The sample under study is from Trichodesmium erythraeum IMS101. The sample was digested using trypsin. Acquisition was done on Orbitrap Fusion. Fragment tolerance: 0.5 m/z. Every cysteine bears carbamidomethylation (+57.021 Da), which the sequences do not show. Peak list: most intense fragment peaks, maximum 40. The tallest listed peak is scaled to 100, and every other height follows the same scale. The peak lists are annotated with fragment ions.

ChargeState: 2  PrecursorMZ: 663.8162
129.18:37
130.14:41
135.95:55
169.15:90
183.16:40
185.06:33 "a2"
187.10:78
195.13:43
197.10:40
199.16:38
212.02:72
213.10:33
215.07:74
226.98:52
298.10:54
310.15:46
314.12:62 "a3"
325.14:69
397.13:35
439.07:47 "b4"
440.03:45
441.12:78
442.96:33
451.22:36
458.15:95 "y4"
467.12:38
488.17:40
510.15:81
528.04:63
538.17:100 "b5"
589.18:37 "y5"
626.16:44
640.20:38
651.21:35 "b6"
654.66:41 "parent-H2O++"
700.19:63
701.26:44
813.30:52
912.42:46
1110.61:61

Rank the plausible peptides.
(pyro)-QTEPVLSMPNLD
Match confidence: very high, 99%

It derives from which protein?
Photosystem II CP43 reaction center protein (psbC, Q118V6), residues 448 to 459.

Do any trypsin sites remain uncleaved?
No.

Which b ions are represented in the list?
b4, b5 and b6.